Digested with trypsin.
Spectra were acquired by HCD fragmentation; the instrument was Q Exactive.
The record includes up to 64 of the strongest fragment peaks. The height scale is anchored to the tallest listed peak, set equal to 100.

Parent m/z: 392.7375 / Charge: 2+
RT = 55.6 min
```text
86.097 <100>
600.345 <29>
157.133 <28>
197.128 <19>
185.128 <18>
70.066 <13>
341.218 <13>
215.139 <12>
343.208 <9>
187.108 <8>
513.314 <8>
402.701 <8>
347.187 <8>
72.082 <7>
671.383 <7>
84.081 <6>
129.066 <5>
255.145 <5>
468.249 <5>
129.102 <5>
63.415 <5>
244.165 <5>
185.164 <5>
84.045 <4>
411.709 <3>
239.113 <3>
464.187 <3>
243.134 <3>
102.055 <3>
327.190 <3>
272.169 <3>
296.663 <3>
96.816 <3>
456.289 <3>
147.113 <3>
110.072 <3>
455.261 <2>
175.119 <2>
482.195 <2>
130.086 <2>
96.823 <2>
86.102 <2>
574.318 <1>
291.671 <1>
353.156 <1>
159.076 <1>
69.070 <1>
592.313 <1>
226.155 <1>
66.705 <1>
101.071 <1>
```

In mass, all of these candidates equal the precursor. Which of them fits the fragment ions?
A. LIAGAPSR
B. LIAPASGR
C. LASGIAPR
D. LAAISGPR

C.

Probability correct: 99%
Peak annotations: {"y1": 175.12, "y2": 272.17, "y3": 343.21, "y4": 456.29, "y5": 513.31, "y6": 600.35, "y7": 671.38, "b2": 185.13, "y2-NH3": 255.15, "y6-H2O²⁺": 291.67, "y7-H2O²⁺": 327.19, "a2": 157.13, "a3": 244.17, "internal AS": 159.08, "immonium P": 70.07, "immonium L/I": 86.10}